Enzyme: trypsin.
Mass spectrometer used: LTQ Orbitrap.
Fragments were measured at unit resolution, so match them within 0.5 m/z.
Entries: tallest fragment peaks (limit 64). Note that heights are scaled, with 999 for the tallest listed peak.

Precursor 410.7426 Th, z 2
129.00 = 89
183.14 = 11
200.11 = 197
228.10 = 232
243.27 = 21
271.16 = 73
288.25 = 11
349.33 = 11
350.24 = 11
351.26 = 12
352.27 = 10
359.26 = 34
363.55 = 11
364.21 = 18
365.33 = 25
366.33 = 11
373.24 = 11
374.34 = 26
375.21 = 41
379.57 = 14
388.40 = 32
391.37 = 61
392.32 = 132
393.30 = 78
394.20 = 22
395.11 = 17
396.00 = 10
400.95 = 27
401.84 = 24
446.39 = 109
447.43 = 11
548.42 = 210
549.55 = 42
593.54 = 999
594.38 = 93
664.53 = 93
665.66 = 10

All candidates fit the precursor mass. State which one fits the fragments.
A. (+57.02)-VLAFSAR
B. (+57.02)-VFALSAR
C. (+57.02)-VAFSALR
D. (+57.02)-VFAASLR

The answer is C. The counts of b and y ions that match are 1 for A, 3 for B, 7 for C and 4 for D.

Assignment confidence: very likely
Peak annotations: a1 129.00 | a2 200.11 | b2 228.10 | y2-NH3 271.16 | y3 359.26 | b3 375.21 | y4 446.39 | y4 13C 447.43 | y5 593.54 | y5 13C 594.38 | y6 664.53 | y6 13C 665.66